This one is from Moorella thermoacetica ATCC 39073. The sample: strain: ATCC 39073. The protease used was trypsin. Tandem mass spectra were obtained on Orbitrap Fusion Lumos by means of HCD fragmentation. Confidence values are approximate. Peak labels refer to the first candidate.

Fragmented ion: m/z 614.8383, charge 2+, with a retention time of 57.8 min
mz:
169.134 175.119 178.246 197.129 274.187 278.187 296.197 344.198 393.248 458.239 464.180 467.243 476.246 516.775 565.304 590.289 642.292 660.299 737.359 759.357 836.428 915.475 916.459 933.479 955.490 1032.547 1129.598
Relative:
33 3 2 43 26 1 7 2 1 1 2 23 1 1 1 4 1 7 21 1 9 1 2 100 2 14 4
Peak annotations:
| m/z | ion |
|---|---|
| 175.119 | y1 |
| 274.187 | y2 |
| 476.246 | y4 |
| 590.289 | y5 |
| 737.359 | y6 |
| 836.428 | y7 |
| 933.479 | y8 |
| 467.243 | y8^2 |
| 1032.547 | y9 |
| 516.775 | y9^2 |
| 1129.598 | y10 |
| 565.304 | y10^2 |
| 197.129 | b2 |
| 296.197 | b3 |
| 393.248 | b4 |
| 955.490 | b9 |
| 458.239 | y4-18 |
| 915.475 | y8-18 |
| 916.459 | y8-17 |
| 278.187 | b3-18 |
| 169.134 | a2 |
| 344.198 | internal PVF |
| 464.180 | internal FNSD |
| 660.299 | internal PVFNSD |
First choice: VPVPVFNSDVR 99%
Chemical formula: C56H89N15O16
Calculated mass: 1227.6612 Da
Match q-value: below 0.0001
Order taken from the database: S8-D9